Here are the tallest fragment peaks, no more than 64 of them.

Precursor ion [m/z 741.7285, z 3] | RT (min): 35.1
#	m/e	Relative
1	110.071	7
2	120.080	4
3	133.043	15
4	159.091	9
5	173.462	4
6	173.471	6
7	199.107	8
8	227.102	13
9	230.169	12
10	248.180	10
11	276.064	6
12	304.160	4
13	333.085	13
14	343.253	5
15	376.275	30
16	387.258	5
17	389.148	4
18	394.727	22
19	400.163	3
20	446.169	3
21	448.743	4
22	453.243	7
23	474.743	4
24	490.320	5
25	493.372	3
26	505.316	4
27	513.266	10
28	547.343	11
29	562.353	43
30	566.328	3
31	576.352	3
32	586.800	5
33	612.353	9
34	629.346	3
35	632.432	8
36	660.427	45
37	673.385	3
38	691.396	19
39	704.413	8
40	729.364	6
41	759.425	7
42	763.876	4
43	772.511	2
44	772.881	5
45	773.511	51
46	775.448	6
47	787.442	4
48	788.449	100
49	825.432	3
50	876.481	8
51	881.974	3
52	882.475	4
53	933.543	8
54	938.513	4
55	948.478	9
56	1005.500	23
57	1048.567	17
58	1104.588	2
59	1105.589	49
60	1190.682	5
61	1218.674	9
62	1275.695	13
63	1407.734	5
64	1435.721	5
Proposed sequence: [TMT6plex]-LFGILC[Carbamidomethyl]DGLGC[Carbamidomethyl]PEWK[TMT6plex]
Probability correct: 99%
PTMs: a TMT 6/10/11-plex tag on the N-terminus, carbamidomethylation on C6, carbamidomethylation on C11 and a TMT 6/10/11-plex tag on K15; Mass error: +0.1 ppm; Bond coverage: 14 of 14; Protein match: PHD-type domain-containing protein (CTHT_0034950, G0S6H6); Position in protein: 299-313; Measured neutral mass: 2222.164 Da
Assigned peaks: 788.449: y(4) | 773.511: b(5) | 1105.589: b(8) | 660.427: b(4) | 562.353: y(2) | 376.275: y(1) | 1005.500: y(6) | 394.727: y(4)^2 | 691.396: y(3) | 1048.567: b(7) | 133.043: immonium C(cam) | 333.085: int C[Carbamidomethyl]DG | 227.102: int PE | 1275.695: b(10) | 230.169: cleaved tag | 547.343: b(3) | 159.091: immonium W | 1218.674: b(9) | 948.478: y(5) | 199.107: int PE-CO | 933.543: b(6) | 632.432: a(4) | 276.064: int C[Carbamidomethyl]D | 1407.734: a(11) | 343.253: b(1) | 490.320: b(2) | 1435.721: b(11) | 1190.682: a(9) | 120.080: immonium F | 474.743: y(5)^2 | 389.148: int LC[Carbamidomethyl]D | 673.385: y(3)-H2O | 446.169: int LC[Carbamidomethyl]DG

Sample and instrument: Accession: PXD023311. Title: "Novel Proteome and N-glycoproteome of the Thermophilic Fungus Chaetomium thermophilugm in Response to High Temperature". Material from Thermochaetoides thermophila was analysed. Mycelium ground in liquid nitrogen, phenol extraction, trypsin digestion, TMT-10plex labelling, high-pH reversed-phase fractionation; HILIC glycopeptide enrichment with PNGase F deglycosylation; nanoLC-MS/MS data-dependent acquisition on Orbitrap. Proteolysis: trypsin. Acquisition: HCD on Q Exactive Plus.